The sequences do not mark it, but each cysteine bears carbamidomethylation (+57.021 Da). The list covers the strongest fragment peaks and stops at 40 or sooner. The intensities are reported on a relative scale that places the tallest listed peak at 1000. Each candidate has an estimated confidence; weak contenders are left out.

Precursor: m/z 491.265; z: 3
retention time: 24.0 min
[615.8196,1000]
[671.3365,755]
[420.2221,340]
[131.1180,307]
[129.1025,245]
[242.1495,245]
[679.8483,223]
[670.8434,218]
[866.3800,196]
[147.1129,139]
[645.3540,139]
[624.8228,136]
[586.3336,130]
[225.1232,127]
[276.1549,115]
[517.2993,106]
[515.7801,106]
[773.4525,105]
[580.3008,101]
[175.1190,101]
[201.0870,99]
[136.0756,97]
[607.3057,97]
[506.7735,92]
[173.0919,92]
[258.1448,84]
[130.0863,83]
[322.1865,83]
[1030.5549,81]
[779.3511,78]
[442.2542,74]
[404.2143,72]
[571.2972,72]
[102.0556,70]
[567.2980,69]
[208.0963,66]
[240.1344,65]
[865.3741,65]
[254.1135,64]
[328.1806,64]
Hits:
  LQAEEQKQLQEK, probability 99%
Theoretical neutral mass: 1470.7678 Da
Protein's organism: Homo sapiens
Neutral mass: 1470.773 Da
Residues the ladder does not order: E5-Q6
Fragment annotation:
[615.8196,1000] "y10++"
[671.3365,755] "y11-NH3++"
[420.2221,340] "?"
[131.1180,307] "?"
[129.1025,245] "y1-H2O"
[242.1495,245] "b2"
[679.8483,223] "y11++"
[670.8434,218] "y11-H2O++"
[866.3800,196] "?"
[147.1129,139] "y1"
[645.3540,139] "y5"
[624.8228,136] "?"
[586.3336,130] "?"
[225.1232,127] "b2-NH3"
[276.1549,115] "y2"
[517.2993,106] "y4"
[515.7801,106] "y8++"
[773.4525,105] "y6"
[580.3008,101] "y9++"
[175.1190,101] "?"
[201.0870,99] "internal AE"
[136.0756,97] "?"
[607.3057,97] "y10-NH3++"
[506.7735,92] "y8-H2O++"
[173.0919,92] "internal AE-CO"
[258.1448,84] "y2-H2O"
[130.0863,83] "y1-NH3"
[322.1865,83] "?"
[1030.5549,81] "y8"
[779.3511,78] "?"
[442.2542,74] "y7-H2O++"
[404.2143,72] "y3"
[571.2972,72] "y9-H2O++"
[102.0556,70] "E immonium"
[567.2980,69] "?"
[208.0963,66] "?"
[240.1344,65] "?"
[865.3741,65] "?"
[254.1135,64] "?"
[328.1806,64] "?"

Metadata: Sampled organism(s): Homo sapiens. Sample conditions: strain: HEK293T; material: cells. Enzymatic digestion was performed using trypsin. Fragmentation mode: HCD.